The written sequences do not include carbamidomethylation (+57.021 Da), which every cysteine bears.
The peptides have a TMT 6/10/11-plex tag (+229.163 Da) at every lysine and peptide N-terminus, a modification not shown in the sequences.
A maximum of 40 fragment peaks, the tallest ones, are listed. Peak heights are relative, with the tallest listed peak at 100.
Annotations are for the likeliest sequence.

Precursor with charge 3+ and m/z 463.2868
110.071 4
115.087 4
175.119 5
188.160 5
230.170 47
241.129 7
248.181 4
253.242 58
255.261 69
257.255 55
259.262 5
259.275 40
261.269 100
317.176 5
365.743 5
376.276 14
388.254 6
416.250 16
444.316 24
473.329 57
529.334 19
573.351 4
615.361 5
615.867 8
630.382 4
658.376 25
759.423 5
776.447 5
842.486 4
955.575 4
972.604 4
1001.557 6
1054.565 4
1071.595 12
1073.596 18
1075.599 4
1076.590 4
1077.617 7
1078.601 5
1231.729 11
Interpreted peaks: whole tag (230.170), y4++ (365.743), y1 (376.276), a1 (388.254), b1 (416.250), y2 (473.329), b2 (529.334), a3 (630.382), b3 (658.376), b4 (759.423), y6-NH3 (955.575), y6 (972.604)
Proposed peptide: WLETRPK
Confidence: firm
Alternatives: none
Chemical formula: C59[13C]8H108N14[15N]2O15 | Calculated mass: 1386.8389 Da | Precursor mass error: -0.2 ppm | Intensity explained: 30% | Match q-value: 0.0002

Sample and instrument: The sample was obtained from Mytilus galloprovincialis. Sample conditions: run type: fraction series; material: gills; mixed conditions: control, solvent control (acetone) and TDCPP 10 µg/L at 7 and 28 days; extract: high pH reversed-phase peptide fraction; fraction: fraction 7. Digested with trypsin. Acquisition instrument: LTQ Orbitrap Elite.